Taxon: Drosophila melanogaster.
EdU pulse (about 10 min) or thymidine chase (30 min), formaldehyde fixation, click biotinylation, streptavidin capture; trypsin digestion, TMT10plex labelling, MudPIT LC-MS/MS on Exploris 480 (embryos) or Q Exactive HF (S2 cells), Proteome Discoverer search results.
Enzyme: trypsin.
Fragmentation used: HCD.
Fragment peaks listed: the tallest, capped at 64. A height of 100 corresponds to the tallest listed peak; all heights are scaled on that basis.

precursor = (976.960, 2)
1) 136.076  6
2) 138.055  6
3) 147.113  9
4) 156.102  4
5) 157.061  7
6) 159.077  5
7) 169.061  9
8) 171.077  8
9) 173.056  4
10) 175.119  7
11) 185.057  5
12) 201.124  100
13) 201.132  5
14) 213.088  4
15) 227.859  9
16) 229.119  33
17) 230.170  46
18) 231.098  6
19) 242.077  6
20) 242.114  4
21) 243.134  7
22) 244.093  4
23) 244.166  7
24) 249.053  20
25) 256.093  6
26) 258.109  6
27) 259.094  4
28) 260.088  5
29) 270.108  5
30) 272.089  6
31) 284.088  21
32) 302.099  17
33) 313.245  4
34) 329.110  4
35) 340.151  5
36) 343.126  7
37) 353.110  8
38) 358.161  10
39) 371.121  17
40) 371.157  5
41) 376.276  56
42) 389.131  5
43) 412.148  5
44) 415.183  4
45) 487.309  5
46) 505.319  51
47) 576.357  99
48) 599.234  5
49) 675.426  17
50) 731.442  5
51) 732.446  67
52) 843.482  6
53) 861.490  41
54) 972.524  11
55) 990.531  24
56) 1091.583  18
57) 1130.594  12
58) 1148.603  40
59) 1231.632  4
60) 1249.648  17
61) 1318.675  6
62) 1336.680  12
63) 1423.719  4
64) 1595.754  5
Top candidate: DIEGDSSTGTEEGVAEK[+229.1629]
Match probability: 99%
Modified residues: a TMT 6/10/11-plex tag on K17
Elemental formula: C76[13C]4H130N19[15N]O36
Calculated mass: 1951.9061 Da
Explained intensity: 81%
Backbone bonds with an ion: 15 of 16
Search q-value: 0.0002
Species: Drosophila melanogaster
Stretches of unproven order: D1-I2
Peak labels: {"159.077": "internal-TG", "173.056": "internal-GD", "201.124": "a2", "213.088": "internal-TE-H2O", "229.119": "b2", "230.170": "tag ion", "231.098": "internal-TE", "242.077": "internal-GDS-H2O", "243.134": "internal-IE", "259.094": "internal-EE", "260.088": "internal-GDS", "284.088": "internal-EGD-H2O", "302.099": "internal-EGD", "340.151": "b3-H2O", "358.161": "b3", "376.276": "y1", "389.131": "internal-EGDS", "415.183": "b4", "487.309": "y2-H2O", "505.319": "y2", "576.357": "y3", "599.234": "b6-H2O", "675.426": "y4", "732.446": "y5", "843.482": "y6-H2O", "861.490": "y6", "972.524": "y7-H2O", "990.531": "y7", "1091.583": "y8", "1130.594": "y9-H2O", "1148.603": "y9", "1231.632": "y10-H2O", "1249.648": "y10", "1318.675": "y11-H2O", "1336.680": "y11", "1423.719": "y12", "1595.754": "y14"}